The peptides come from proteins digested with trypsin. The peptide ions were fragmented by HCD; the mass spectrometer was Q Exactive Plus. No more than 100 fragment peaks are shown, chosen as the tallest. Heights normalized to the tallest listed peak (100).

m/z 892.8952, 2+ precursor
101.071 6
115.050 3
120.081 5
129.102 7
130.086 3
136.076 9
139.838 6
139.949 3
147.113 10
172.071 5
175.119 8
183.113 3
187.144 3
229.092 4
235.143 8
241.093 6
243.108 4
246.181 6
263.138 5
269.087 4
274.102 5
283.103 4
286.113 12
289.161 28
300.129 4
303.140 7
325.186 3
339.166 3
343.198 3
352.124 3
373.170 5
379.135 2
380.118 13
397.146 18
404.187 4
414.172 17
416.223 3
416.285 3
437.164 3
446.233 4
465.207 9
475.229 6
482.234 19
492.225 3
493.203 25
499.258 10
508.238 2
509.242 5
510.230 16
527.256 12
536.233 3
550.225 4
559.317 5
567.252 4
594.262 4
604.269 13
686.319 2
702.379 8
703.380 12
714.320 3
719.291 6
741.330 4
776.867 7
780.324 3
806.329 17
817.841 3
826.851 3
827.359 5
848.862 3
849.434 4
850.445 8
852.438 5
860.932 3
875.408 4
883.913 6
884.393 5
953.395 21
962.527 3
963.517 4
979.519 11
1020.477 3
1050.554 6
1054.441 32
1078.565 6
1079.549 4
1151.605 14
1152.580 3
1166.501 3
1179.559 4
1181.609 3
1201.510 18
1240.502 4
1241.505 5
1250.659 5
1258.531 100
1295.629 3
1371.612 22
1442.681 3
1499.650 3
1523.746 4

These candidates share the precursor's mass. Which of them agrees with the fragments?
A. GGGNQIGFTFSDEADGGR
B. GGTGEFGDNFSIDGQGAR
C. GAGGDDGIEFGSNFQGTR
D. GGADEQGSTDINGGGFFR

Answer: A (GGGNQIGFTFSDEADGGR). Match counts for b and y ions: 18 for A, 3 for B, 3 for C and 2 for D.

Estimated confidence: 99%
What each peak is: 175.119 (y1), 289.161 (y3), 404.187 (y4), 475.229 (y5), 604.269 (y6), 719.291 (y7), 806.329 (y8), 953.395 (y9), 1054.441 (y10), 1201.510 (y11), 1258.531 (y12), 1371.612 (y13), 686.319 (y13^2+), 115.050 (b2), 172.071 (b3), 286.113 (b4), 414.172 (b5), 527.256 (b6), 1241.505 (y12-17), 741.330 (y14-18^2+), 827.359 (y16-17^2+), 269.087 (b4-17), 397.146 (b5-17), 509.242 (b6-18), 510.230 (b6-17), 567.252 (b7-17), 714.320 (b8-17), 499.258 (a6), 229.092 (int. GGN), 243.108 (int. NQ), 300.129 (int. GNQ), 101.071 (imm Q), 120.081 (imm F)
Likely interfering peptide: LTQM(+15.99)NTDLFGGGDAVVK (2+, m/z 891.44): 147.113 (y1), 246.181 (y2), 343.198 (b3), 416.285 (y4), 702.379 (y8), 962.527 (y10)